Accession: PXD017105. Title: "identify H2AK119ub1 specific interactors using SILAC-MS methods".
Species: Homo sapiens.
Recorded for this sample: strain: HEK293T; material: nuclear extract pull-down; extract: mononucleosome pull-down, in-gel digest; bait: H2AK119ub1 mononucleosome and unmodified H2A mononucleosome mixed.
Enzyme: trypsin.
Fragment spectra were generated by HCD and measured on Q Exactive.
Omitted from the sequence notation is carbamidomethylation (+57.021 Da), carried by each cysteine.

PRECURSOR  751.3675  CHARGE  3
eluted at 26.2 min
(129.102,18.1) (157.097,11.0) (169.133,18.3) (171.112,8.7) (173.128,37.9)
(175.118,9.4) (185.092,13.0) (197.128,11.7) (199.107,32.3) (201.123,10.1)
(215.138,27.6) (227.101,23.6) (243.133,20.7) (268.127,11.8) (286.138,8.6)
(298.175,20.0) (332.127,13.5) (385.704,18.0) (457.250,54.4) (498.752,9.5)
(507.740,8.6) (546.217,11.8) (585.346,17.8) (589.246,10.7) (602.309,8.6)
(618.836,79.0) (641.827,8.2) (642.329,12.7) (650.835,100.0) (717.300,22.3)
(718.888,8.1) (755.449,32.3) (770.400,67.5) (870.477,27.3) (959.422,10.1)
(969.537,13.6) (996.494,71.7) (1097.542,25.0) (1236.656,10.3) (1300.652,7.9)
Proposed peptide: LEPSTSTDQPVTPEPTSQATR[Label:13C(6)15N(4)] (prob. 0.90)
Mods: a heavy SILAC label on R21; Formula: C87[13C]6H152N22[15N]4O38; Theoretical neutral mass: 2251.0844 Da; Precursor mass error: -1.6 ppm; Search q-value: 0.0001; Protein match: Mediator of DNA damage checkpoint protein 1 (MDC1, Q14676); Neutral mass: 2251.081 Da; Residues the ladder does not order: L1-E2, P3-Q9, P10-V11, P13-E14, P15-R21
Matched peaks:
- y7, 770.400
- y7(2+), 385.704
- y9, 996.494
- y9(2+), 498.752
- y10, 1097.542
- b2, 243.133
- b9, 959.422
- a2, 215.138
- internal-PST-H2O, 268.127
- internal-PST, 286.138
- internal-PVT, 298.175
- internal-PSTSTD, 589.246